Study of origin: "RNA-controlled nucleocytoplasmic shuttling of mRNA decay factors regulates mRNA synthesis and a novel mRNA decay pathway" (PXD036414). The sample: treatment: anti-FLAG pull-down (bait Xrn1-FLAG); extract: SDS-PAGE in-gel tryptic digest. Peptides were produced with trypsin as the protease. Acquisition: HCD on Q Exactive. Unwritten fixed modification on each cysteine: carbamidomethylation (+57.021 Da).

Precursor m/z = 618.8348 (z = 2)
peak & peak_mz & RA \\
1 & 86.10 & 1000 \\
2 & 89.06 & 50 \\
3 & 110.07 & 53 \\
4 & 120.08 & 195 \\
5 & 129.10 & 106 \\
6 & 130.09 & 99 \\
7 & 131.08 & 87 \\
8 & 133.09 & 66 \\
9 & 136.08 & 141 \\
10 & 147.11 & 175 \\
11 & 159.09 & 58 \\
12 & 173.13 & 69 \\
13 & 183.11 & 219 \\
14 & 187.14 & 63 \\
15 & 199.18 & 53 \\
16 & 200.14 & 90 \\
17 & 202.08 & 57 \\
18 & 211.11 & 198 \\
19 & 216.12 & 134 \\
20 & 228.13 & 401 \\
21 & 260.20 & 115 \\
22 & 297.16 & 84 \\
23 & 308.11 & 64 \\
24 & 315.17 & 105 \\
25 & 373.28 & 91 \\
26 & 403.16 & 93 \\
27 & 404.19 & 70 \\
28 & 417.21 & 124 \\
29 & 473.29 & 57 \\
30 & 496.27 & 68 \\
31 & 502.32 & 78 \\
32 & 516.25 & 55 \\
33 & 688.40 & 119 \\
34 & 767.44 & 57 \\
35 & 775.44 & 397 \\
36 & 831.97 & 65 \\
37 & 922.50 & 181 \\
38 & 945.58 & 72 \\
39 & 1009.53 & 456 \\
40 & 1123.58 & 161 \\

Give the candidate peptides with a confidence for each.
LNSFSWEIIK (confidence 0.99)

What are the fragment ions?
86.10: Imm-L/I; 120.08: Imm-F; 129.10: y1-H2O; 130.09: y1-NH3; 147.11: y1; 159.09: Imm-W; 200.14: a2; 202.08: internal NS; 211.11: b2-NH3; 228.13: b2; 260.20: y2; 297.16: b3-H2O; 315.17: b3; 373.28: y3; 403.16: internal SWE; 496.27: y8-H2O²⁺; 502.32: y4; 516.25: internal SWEI; 688.40: y5; 775.44: y6; 922.50: y7; 1009.53: y8; 1123.58: y9

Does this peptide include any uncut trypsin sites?
Zero.